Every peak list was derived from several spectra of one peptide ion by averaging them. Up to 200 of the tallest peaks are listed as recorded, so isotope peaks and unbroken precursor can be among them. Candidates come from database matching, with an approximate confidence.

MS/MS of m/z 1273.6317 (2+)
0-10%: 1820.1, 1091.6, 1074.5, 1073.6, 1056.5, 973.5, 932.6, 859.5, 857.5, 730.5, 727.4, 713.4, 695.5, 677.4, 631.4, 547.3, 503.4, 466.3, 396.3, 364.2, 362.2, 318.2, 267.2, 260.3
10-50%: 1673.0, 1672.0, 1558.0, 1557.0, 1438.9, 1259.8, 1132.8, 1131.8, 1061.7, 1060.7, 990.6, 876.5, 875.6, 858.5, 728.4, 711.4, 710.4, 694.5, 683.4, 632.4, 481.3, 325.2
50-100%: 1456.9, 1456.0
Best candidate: NTYSDFFDTPVQAANILQNFLK (near certain)
Monoisotopic mass: 2545.2489 Da; Matched intensity: 78%; Bond coverage: 9 of 21
Assigned peaks:
  260.3 y2
  1060.7 y9
  1131.8 y10
  1259.8 y11
  1456.0 y13
  1557.0 y14
  1672.0 y15
  466.3 b4
  728.4 b6
  990.6 b8
  1091.6 b9
  503.4 y4-H2O
  631.4 y5-H2O
  632.4 y5-NH3
  1438.9 y13-NH3
  362.2 b3-NH3
  710.4 b6-H2O
  711.4 b6-NH3
  857.5 b7-H2O
  858.5 b7-NH3
  973.5 b8-NH3
  1073.6 b9-H2O
  1074.5 b9-NH3
  875.6 b7 or y7
  859.5 b7-NH3 isotope
  1061.7 y9 isotope
  1132.8 y10 isotope
  1456.9 y13 isotope
  1558.0 y14 isotope
  1673.0 y15 isotope

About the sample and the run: This sample is of Zea mays origin. The method of fragmentation was HCD. Fragment tolerance: 0.5 m/z.